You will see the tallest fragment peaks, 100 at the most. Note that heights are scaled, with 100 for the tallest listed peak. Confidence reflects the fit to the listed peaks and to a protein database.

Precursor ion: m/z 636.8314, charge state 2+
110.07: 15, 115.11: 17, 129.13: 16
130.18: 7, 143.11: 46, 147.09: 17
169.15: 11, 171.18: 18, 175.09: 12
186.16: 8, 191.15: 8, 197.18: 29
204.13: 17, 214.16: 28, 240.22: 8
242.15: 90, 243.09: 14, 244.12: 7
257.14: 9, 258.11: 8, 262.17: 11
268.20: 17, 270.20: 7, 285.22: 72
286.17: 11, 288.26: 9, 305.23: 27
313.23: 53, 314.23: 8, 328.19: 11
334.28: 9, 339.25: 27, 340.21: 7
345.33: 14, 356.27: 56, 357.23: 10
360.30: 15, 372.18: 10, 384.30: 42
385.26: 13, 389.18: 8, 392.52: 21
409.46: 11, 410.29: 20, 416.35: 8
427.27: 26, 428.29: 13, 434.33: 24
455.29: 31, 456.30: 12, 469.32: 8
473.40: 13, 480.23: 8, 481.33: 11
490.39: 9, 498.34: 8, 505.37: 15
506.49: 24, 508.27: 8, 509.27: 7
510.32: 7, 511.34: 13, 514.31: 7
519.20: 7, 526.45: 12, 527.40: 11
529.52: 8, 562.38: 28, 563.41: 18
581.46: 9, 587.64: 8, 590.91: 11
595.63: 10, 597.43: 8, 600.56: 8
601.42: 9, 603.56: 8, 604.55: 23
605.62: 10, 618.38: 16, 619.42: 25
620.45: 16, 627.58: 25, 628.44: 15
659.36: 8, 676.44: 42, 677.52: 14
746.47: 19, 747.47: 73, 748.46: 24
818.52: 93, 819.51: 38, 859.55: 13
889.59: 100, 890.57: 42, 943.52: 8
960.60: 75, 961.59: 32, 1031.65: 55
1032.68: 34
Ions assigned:
| m/z | ion |
|---|---|
| 147.09 | y1+ +K |
| 204.13 | y2+ +G |
| 305.23 | y3+ +T |
| 434.33 | y4+ +E |
| 505.37 | y5+ +A |
| 562.38 | y6+ +G |
| 676.44 | y7+ +N |
| 747.47 | y8+ +A |
| 818.52 | y9+ +A |
| 889.59 | y10+ +A |
| 960.60 | y11+ +A |
| 1031.65 | y12+ +A |
| 601.42 | y14++ +AV |
| 143.11 | b2+ +AA |
| 242.15 | b3+ +V |
| 313.23 | b4+ +A |
| 384.30 | b5+ +A |
| 455.29 | b6+ +A |
| 526.45 | b7+ +A |
| 597.43 | b8+ +A |
| 288.26 | y3-NH3+ |
| 416.35 | y4-H2O+ |
| 659.36 | y7-NH3+ |
| 943.52 | y11-NH3+ |
| 115.11 | a2+ |
| 214.16 | a3+ |
| 356.27 | a5+ |
| 427.27 | a6+ |
| 498.34 | a7+ |
| 385.26 | b5+ isotope |
| 456.30 | b6+ isotope |
| 677.52 | y7+ isotope |
| 748.46 | y8+ isotope |
| 819.51 | y9+ isotope |
| 890.57 | y10+ isotope |
| 961.59 | y11+ isotope |
| 1032.68 | y12+ isotope |
Possible sequences:
  AAVAAAAANGAETGK, probability 99%
Mods: none
Formula: C52H89N17O20
Calculated mass: 1271.6470 Da
Precursor error: +1.0 ppm
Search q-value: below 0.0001
Measured neutral mass: 1271.648 Da

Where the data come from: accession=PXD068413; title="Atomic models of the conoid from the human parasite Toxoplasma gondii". Organism of origin: Toxoplasma gondii. Proteolysis: trypsin. Measurements were performed with Orbitrap Eclipse as the instrument. Fragment m/z values are accurate only to about 0.5.